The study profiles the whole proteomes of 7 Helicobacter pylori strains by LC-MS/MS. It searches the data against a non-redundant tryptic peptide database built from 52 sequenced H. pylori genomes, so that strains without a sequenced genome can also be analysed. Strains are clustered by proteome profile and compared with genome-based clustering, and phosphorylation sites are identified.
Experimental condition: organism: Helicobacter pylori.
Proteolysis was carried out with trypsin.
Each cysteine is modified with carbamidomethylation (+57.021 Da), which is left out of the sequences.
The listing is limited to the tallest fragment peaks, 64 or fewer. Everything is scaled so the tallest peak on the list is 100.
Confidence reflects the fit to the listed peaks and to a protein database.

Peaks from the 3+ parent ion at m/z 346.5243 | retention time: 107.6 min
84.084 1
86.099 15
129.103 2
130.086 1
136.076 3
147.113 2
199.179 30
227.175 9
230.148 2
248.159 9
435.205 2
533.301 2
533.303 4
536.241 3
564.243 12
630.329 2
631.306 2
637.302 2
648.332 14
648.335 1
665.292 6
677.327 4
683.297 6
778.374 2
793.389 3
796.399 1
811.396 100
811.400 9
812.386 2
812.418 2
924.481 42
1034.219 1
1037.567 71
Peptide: LIYDRETK, very high
Intensity explained: 84% | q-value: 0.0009 | Order not fixed by the main ion series: R5-E6
Annotated peaks: y1-H2O = 129.103, y1-NH3 = 130.086, immonium Y = 136.076, y1 = 147.113, a2 = 199.179, b2 = 227.175, y2-H2O = 230.148, y2 = 248.159, internal YDR = 435.205, y4 = 533.303, internal YDRE = 564.243, y5-NH3 = 631.306, y5 = 648.332, y6-H2O = 793.389, y6 = 811.396, y6 M+1 = 812.386, y7 = 924.481, prec = 1037.567